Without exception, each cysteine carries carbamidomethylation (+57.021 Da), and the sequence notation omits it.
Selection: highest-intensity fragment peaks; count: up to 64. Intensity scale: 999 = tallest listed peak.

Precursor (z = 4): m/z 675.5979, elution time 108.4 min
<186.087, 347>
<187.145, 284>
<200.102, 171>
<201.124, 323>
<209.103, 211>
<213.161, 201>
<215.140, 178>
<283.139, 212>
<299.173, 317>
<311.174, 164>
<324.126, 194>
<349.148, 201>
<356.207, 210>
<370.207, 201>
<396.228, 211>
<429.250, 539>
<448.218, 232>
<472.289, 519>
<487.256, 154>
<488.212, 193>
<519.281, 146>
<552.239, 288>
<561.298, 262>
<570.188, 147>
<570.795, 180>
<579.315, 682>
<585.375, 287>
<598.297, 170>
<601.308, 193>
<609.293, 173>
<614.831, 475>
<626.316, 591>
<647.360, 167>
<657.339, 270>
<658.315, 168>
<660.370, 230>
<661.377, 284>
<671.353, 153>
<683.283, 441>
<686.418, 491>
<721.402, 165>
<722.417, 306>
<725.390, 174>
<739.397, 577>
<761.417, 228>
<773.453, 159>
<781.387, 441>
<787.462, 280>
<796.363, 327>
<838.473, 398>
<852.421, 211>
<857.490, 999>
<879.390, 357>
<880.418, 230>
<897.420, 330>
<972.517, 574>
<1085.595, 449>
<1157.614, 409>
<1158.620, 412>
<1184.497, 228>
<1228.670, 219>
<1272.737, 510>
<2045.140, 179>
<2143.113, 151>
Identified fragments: 209.10 b2; 299.17 internal IGQ; 324.13 b3; 349.15 internal GQY; 472.29 y4; 552.24 b5; 570.80 y10-NH3++; 579.32 y10++; 585.38 y5; 598.30 b11++; 614.83 y11++; 671.35 parent-NH3++++; 683.28 b6; 722.42 y6; 796.36 b7; 879.39 b8-H2O; 897.42 b8; 1157.61 y10; 1158.62 y10 iso1; 1228.67 y11
Call: AHDIDMLTIGQYLAPSNHHLPVTR
Confidence: firm
Modified residues: none
Elemental formula: C119H187N35O35S
Calculated monoisotopic mass: 2698.3650 Da
Precursor mass error: -0.9 ppm
Bonds covered: 12 of 23
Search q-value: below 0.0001
Protein match: Lipoyl synthase (lipA, Q1LSC9)
Protein positions: 263-286
Taxon: Cupriavidus metallidurans
Order taken from the database: A1-H2, I4-D5, I9-Q11, Y12-L13, P15-H18, P21-R24

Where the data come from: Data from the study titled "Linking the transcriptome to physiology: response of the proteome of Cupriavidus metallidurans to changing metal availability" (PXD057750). Species: Cupriavidus metallidurans CH34. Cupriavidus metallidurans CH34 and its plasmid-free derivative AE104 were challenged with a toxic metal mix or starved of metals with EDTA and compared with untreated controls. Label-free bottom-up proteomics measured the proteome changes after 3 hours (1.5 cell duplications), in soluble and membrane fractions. Conditions of this sample: medium: Tris-buffered mineral salt medium with sodium gluconate. Proteolysis was carried out with trypsin. Instrument used: Orbitrap Exploris 480. Fragmentation used: HCD.